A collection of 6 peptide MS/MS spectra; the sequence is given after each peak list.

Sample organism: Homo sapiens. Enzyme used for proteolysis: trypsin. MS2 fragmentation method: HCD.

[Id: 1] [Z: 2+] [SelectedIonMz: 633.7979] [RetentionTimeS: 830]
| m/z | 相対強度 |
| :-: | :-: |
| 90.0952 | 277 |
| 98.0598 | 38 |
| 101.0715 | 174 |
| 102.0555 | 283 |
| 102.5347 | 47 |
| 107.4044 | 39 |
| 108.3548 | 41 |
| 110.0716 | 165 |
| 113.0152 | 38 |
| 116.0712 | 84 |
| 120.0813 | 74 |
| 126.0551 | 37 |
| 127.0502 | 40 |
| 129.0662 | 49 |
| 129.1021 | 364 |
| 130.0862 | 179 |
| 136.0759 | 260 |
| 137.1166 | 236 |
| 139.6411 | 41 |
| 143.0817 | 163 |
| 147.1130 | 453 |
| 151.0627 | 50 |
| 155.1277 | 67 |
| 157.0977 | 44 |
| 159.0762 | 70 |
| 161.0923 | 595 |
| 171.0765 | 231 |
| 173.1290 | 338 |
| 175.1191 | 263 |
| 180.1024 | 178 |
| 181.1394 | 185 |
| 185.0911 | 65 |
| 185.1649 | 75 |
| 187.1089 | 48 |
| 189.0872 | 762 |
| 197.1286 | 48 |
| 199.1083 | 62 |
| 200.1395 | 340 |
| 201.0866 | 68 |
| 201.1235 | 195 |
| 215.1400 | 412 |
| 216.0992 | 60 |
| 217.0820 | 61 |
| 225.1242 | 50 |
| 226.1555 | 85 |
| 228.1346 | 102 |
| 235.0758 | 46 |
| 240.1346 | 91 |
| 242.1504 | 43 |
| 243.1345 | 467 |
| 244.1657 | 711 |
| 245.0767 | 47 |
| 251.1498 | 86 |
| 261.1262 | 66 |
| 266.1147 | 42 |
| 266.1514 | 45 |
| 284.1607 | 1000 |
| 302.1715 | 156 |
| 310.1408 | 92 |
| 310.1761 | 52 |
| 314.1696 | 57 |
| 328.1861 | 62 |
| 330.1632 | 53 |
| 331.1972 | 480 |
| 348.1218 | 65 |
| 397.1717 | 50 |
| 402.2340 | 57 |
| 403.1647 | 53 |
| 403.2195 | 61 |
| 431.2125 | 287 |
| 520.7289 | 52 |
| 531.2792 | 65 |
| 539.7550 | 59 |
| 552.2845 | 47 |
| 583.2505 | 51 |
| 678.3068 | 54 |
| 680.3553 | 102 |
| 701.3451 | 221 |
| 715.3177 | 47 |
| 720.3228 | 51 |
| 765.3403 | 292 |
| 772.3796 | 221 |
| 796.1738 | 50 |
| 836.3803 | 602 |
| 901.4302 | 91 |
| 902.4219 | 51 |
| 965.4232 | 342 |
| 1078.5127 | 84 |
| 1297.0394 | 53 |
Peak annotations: 102.06 -> E immonium; 129.10 -> y1-18; 130.09 -> y1-17; 147.11 -> y1; 157.10 -> int(SP-28); 159.08 -> int(AS); 161.09 -> a2; 171.08 -> b2-18; 173.13 -> int(SL-28); 185.09 -> int(SP); 189.09 -> b2; 201.09 -> int(EA); 201.12 -> int(SL); 215.14 -> int(LE-28); 225.12 -> int(LE-18); 226.16 -> y2-18; 235.08 -> int(SM(+15.99)); 243.13 -> int(LE); 244.17 -> y2; 284.16 -> b3-18; 302.17 -> b3; 314.17 -> y3-17; 330.16 -> int(SLE); 331.20 -> y3; 348.12 -> int(M(+15.99)EA); 402.23 -> y4; 403.22 -> a4; 431.21 -> b4; 531.28 -> y5; 539.76 -> y10(2+); 678.31 -> y6; 701.35 -> y7-64; 765.34 -> y7; 772.38 -> y8-64; 836.38 -> y8; 901.43 -> y9-64; 965.42 -> y9; 1078.51 -> y10
Best hit: TSLEASM(+15.99)EASPK
Posterior probability: 99%

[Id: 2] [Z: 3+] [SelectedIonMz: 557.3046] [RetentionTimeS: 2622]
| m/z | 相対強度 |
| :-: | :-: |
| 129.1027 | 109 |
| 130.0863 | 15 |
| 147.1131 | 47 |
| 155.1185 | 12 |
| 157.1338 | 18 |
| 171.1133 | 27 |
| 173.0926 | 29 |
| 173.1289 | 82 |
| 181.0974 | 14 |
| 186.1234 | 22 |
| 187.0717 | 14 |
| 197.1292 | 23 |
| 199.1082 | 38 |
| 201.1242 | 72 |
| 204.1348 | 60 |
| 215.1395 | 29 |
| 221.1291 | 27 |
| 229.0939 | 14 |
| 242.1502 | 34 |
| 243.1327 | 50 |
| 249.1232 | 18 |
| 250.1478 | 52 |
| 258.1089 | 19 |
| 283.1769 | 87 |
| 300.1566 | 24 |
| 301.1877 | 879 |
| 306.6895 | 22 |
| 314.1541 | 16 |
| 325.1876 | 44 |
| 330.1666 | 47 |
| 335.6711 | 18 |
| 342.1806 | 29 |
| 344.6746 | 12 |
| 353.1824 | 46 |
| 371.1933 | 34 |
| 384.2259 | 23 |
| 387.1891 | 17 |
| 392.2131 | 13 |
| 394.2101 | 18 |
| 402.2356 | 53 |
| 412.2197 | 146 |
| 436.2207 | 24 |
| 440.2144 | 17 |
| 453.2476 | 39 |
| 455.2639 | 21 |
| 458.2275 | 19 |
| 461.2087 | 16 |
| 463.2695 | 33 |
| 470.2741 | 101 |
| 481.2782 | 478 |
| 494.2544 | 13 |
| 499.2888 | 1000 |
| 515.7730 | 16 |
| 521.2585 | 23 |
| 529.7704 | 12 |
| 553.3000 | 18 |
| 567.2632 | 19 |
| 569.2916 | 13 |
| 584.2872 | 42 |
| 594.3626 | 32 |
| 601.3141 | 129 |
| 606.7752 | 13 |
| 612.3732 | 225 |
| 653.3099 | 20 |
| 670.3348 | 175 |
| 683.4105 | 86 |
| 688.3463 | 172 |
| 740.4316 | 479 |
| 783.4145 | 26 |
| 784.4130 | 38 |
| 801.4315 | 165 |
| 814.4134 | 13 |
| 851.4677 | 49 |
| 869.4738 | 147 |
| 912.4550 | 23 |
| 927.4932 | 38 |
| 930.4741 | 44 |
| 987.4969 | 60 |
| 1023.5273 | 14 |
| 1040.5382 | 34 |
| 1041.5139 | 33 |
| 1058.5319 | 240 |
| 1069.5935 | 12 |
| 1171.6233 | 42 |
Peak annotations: 129.10 -> y1-18; 130.09 -> y1-17; 147.11 -> y1; 171.11 -> int(PT-28); 173.13 -> int(SL-28); 181.10 -> int(PT-18); 186.12 -> y2-18; 187.07 -> int(EG); 199.11 -> int(PT); 201.12 -> int(SL); 204.13 -> y2; 215.14 -> int(LE-28); 229.09 -> int(NN); 242.15 -> int(GAL); 243.13 -> int(LE); 250.15 -> y5(2+); 258.11 -> int(EGA); 283.18 -> y3-18; 300.16 -> int(LEG); 301.19 -> y3; 306.69 -> y6(2+); 330.17 -> int(SLE); 335.67 -> b6-18(2+); 342.18 -> int(NNL); 344.67 -> b6(2+); 353.18 -> int(PTPG); 371.19 -> int(LEGA); 384.23 -> y4-18; 387.19 -> int(SLEG); 392.21 -> b7-18(2+); 402.24 -> y4; 453.25 -> b4-17; 461.21 -> int(MSLE); 470.27 -> b4; 481.28 -> y5-18; 494.25 -> b9(2+); 499.29 -> y5; 521.26 -> b10-17(2+); 529.77 -> b10(2+); 584.29 -> b5-17; 594.36 -> y6-18; 601.31 -> b5; 612.37 -> y6; 670.33 -> b6-18; 683.41 -> y7; 688.35 -> b6; 740.43 -> y8; 783.41 -> b7-18; 801.43 -> b7; 851.47 -> y9-18; 869.47 -> y9; 912.46 -> b8-18; 930.47 -> b8; 987.50 -> b9; 1041.51 -> b10-17; 1058.53 -> b10; 1069.59 -> y11; 1171.62 -> b11
Best hit: KNNLMSLEGALPTPGK
Posterior probability: 99%

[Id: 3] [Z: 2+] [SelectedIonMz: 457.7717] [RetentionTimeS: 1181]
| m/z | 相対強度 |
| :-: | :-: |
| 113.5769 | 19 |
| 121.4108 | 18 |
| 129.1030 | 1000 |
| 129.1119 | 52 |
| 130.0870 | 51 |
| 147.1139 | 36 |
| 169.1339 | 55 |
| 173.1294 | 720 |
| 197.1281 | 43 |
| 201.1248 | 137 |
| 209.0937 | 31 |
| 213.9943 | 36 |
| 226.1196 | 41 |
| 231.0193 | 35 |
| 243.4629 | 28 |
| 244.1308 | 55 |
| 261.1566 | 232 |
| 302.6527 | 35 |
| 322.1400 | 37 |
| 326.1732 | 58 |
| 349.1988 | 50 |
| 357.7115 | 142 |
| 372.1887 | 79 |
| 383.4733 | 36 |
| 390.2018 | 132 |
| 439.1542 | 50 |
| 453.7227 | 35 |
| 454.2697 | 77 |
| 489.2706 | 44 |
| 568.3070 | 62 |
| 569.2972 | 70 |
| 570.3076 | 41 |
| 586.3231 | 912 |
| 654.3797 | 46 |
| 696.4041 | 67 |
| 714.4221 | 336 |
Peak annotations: 129.10 -> y1-18; 130.09 -> y1-17; 147.11 -> y1; 169.13 -> int(PV-28); 173.13 -> a2; 197.13 -> int(PV); 201.12 -> b2; 244.13 -> y2-17; 261.16 -> y2; 326.17 -> int(PVE); 349.20 -> y6-17(2+); 357.71 -> y6(2+); 372.19 -> y3-18; 390.20 -> y3; 454.27 -> int(KPVE); 489.27 -> y4; 568.31 -> y5-18; 569.30 -> y5-17; 586.32 -> y5; 654.38 -> b6; 696.40 -> y6-18; 714.42 -> y6
Best hit: TVKPVENK
Posterior probability: 99%

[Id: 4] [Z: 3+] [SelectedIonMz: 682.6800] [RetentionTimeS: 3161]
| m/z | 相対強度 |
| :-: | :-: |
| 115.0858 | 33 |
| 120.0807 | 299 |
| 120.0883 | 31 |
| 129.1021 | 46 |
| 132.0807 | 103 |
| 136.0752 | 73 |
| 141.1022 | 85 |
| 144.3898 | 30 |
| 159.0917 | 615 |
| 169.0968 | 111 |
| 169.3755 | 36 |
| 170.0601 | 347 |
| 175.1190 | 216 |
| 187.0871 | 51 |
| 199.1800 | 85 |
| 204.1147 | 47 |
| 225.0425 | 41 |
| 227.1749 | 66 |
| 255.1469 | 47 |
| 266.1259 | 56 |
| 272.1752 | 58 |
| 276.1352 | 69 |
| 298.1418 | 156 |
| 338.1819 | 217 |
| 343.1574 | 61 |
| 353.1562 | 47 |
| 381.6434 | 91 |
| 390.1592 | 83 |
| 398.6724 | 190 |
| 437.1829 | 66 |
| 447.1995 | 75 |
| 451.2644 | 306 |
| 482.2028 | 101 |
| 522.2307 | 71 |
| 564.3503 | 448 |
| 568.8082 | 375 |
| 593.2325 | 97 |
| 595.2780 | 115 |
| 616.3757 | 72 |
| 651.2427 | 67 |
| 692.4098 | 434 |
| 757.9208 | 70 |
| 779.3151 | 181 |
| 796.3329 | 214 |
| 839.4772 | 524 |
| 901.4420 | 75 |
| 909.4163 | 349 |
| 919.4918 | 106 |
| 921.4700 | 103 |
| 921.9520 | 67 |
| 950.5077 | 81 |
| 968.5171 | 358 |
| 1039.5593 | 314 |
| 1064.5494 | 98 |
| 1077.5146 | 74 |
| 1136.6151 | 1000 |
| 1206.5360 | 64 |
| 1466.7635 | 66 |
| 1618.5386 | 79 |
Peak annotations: 120.08 -> F immonium; 136.08 -> Y immonium; 141.10 -> int(PA-28); 159.09 -> W immonium; 169.10 -> int(PA); 175.12 -> y1; 199.18 -> int(LL-28); 227.17 -> int(LL); 266.13 -> int(HQ); 276.14 -> int(FQ); 298.14 -> int(PAE); 338.18 -> y2; 353.16 -> int(SHQ); 390.16 -> b6-17(2+); 398.67 -> b6(2+); 451.26 -> y3; 482.20 -> int(QESH); 564.35 -> y4; 568.81 -> y9(2+); 651.24 -> b5-17; 692.41 -> y5; 757.92 -> y12(2+); 779.32 -> b6-17; 796.33 -> b6; 839.48 -> y6; 909.42 -> b7; 921.47 -> y15-17(2+); 950.51 -> y7-18; 968.52 -> y7; 1039.56 -> y8; 1077.51 -> b9; 1136.62 -> y9; 1206.54 -> b10
Best hit: WQESHQLPAEFQLLYR selected as M+1
Posterior probability: 90%

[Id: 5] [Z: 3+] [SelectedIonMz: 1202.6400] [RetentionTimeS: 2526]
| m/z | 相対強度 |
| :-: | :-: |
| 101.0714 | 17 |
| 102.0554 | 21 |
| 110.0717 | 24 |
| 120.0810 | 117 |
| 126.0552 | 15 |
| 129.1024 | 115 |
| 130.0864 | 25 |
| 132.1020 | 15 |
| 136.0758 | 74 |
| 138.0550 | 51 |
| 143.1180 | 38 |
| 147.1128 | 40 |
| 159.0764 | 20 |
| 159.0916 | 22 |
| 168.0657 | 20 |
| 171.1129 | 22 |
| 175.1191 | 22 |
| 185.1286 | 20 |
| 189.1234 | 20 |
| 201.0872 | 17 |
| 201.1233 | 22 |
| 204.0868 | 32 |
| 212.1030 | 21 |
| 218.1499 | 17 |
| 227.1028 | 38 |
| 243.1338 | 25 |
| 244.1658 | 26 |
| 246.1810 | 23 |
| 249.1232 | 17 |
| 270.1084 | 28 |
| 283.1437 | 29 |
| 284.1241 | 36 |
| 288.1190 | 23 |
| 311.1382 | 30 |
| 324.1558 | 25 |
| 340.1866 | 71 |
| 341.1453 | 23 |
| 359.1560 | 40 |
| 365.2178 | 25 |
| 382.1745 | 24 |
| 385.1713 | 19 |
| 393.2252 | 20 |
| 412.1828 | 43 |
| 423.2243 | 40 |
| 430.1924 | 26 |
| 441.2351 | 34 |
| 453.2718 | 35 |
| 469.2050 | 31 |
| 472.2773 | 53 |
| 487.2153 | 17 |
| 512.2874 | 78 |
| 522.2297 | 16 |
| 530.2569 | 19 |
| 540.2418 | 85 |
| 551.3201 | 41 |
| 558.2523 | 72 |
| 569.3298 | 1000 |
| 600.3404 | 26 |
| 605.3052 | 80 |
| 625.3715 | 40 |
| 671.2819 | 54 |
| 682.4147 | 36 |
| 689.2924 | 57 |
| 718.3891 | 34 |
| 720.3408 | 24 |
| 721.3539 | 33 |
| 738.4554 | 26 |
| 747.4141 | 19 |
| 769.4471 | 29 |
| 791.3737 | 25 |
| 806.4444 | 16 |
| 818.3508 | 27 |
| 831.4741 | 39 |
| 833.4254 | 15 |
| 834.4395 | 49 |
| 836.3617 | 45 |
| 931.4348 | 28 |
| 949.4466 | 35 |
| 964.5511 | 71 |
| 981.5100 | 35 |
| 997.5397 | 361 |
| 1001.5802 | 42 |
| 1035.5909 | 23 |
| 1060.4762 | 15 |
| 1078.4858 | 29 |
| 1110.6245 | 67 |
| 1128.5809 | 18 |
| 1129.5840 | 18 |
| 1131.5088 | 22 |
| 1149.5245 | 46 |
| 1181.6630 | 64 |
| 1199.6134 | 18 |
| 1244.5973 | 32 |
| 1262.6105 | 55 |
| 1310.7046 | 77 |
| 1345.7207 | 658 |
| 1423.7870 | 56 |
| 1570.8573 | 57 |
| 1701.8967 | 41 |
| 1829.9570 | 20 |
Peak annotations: 102.06 -> E immonium; 110.07 -> H immonium; 120.08 -> F immonium; 129.10 -> y1-18; 130.09 -> y1-17; 147.11 -> y1; 185.13 -> a2; 246.18 -> y2; 270.11 -> int(GTE-18); 288.12 -> int(GTE); 324.16 -> int(PPE); 359.16 -> int(GTEA); 423.22 -> int(PPEV); 430.19 -> int(DEKG); 472.28 -> y4; 551.32 -> y5-18; 569.33 -> y5; 682.41 -> y6; 769.45 -> y7; 997.54 -> y9; 1110.62 -> y10; 1181.66 -> y11; 1310.70 -> y12; 1423.79 -> y13; 1570.86 -> y14; 1701.90 -> y15; 1829.96 -> y17
Best hit: (+42.01)-AVHKAVLTIDEKGTEAAGAMFLEAIPMSIPPEVK
Posterior probability: 85%

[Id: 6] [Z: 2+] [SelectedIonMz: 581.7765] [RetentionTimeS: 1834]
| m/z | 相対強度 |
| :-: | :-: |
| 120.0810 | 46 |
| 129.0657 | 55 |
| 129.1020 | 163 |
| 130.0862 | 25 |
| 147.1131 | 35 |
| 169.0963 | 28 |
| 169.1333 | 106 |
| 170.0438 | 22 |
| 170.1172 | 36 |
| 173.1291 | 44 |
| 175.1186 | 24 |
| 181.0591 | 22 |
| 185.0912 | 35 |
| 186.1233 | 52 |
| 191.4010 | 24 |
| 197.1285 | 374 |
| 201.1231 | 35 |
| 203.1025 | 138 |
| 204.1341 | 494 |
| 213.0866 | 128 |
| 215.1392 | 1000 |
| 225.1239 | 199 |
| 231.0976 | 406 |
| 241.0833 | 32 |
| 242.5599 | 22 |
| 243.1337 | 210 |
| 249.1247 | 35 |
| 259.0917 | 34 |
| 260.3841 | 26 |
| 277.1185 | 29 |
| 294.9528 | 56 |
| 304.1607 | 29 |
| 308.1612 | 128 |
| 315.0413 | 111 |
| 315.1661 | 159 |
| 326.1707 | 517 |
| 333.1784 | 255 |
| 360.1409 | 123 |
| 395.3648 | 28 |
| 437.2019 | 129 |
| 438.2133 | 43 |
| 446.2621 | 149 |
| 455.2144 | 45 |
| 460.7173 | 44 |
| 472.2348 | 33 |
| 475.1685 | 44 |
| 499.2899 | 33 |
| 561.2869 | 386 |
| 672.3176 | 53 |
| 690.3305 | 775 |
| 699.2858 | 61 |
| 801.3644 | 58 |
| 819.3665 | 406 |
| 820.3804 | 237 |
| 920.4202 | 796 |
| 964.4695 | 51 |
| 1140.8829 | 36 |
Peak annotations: 129.10 -> y1-18; 130.09 -> y1-17; 147.11 -> y1; 186.12 -> y2-18; 203.10 -> int(TE-28); 204.13 -> y2; 213.09 -> int(TE-18); 215.14 -> a2; 225.12 -> b2-18; 231.10 -> int(TE); 241.08 -> int(EE-18); 243.13 -> b2; 259.09 -> int(EE); 315.17 -> y3-18; 326.17 -> b3-18; 333.18 -> y3; 360.14 -> int(TEE); 446.26 -> y4; 455.21 -> b4-18; 460.72 -> y8(2+); 475.17 -> int(TEED); 561.29 -> y5; 672.32 -> y6-18; 690.33 -> y6; 699.29 -> b6-18; 801.36 -> y7-18; 819.37 -> y7; 920.42 -> y8
Best hit: Q(+0.98)ITEEDLEGK
Posterior probability: 99%